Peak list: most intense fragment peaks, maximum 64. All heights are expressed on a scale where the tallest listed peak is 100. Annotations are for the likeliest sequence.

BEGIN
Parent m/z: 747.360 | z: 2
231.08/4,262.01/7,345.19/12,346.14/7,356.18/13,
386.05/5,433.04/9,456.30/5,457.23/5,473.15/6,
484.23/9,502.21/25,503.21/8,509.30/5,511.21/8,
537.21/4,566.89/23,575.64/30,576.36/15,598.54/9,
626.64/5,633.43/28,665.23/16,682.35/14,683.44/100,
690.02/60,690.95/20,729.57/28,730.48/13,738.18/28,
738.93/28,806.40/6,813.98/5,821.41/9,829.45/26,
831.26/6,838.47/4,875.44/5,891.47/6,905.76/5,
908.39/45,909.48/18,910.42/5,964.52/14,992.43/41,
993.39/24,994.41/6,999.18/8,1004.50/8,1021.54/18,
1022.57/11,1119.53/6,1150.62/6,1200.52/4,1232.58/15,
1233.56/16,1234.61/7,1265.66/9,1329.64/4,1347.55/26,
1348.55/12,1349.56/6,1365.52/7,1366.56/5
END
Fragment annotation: 262.01 y2, 473.15 b4, 484.23 y4-H2O, 502.21 y4, 503.21 y4 isotope, 511.21 y8 2+, 566.89 y9-H2O 2+, 575.64 y9 2+, 633.43 y10 2+, 665.23 y5, 690.02 y11 2+, 738.18 parent-H2O 2+, 821.41 y6, 829.45 b7, 891.47 y7-NH3, 908.39 y7, 909.48 y7 isotope, 992.43 b8, 993.39 b8 isotope, 1004.50 y8-NH3, 1021.54 y8, 1022.57 y8 isotope, 1150.62 y9, 1232.58 b10, 1265.66 y10, 1329.64 b11-H2O, 1347.55 b11, 1348.55 b11 isotope
Potential peptides:
#1 DLDELSRYPE[Methyl]DK | probable
Modifications: methylation on E10
Molecular formula: C64H100N16O25
Matched intensity: 56%
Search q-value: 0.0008
From protein: Matrin-3 (MATR3, P43243)
Protein positions: 121-132
Species: Homo sapiens
Precursor neutral mass: 1492.705 Da
Residues the ladder does not order: P9-E10

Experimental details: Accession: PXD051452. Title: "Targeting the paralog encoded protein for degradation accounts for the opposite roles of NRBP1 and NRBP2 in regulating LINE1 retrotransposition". The origin of the sample is Homo sapiens. Experimental condition: strain: MCF-7; material: cells; extract: immunoprecipitate, in-gel trypsin digest. Digestion protease: trypsin. Expect fragment mass errors of up to 0.5 m/z.